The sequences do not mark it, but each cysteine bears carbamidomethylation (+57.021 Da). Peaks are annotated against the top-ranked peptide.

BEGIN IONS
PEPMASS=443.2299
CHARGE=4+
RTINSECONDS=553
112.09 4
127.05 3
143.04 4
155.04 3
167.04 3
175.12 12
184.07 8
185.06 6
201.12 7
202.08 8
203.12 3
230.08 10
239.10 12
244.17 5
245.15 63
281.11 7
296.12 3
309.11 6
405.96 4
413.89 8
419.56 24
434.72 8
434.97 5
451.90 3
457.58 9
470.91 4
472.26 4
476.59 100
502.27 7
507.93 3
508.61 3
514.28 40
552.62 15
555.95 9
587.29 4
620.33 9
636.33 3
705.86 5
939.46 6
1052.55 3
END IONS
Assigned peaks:
175.12 → y1 +R
245.15 → y4++ +GTR
502.27 → y9++
419.56 → y11+++ +PR
457.58 → y12+++ +N
476.59 → y13+++ +G
514.28 → y14+++ +L
552.62 → y15+++ +D
230.08 → b2 +ND
472.26 → y4-NH3
587.29 → y5-NH3
620.33 → y11-NH3++
705.86 → y13-NH3++
202.08 → a2
112.09 → R-NH3 immonium
Ranked matches:
  NDLGNPRGTLQDGTRR (0.99)
Mods: none
Chemical formula: C70H120N28O26
Precursor mass error: -1.3 ppm
Cleavages seen: 8 of 15
Measured neutral mass: 1768.890 Da

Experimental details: This one is from Homo sapiens. Sample conditions: method: Q Exactive, LC-MS/MS. Digestion protease: trypsin. Frag. method: HCD.